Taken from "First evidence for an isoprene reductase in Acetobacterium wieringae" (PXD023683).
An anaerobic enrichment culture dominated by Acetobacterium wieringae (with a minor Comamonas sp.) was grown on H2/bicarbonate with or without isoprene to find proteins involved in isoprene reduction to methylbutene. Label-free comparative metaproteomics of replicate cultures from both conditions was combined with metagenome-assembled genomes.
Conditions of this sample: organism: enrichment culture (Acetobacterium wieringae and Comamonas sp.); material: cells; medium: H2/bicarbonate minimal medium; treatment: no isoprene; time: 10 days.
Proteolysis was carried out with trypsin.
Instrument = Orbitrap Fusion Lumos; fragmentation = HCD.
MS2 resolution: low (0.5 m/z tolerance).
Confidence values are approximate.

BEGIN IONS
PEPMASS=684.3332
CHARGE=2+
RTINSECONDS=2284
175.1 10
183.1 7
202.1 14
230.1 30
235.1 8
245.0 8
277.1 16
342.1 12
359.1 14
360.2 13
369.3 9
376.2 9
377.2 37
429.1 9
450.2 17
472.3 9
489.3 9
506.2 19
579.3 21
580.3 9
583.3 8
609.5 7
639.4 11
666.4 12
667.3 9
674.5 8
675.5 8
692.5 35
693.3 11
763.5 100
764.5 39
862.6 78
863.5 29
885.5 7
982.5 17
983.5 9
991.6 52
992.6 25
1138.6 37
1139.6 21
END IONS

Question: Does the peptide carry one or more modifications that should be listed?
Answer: Negative.

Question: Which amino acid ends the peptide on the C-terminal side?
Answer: That is arginine (R).

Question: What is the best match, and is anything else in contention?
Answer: NDFEVALEQFR (very strong)

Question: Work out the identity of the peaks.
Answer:
* 175.1 = y1
* 450.2 = y3
* 579.3 = y4
* 692.5 = y5
* 763.5 = y6
* 862.6 = y7
* 991.6 = y8
* 1138.6 = y9
* 230.1 = b2
* 377.2 = b3
* 506.2 = b4
* 674.5 = y5-H2O
* 359.1 = b3-H2O
* 489.3 = b4-NH3
* 202.1 = a2
* 580.3 = y4 13C
* 693.3 = y5 13C
* 764.5 = y6 13C
* 863.5 = y7 13C
* 992.6 = y8 13C
* 1139.6 = y9 13C

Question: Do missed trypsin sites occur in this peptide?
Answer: No site was missed.

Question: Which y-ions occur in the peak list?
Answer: y1, y3, y4, y5, y6, y7, y8 and y9.

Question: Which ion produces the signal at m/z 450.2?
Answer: m/z 450.2 is identified as y3, representing the last 3 residues (QFR), charge 1+.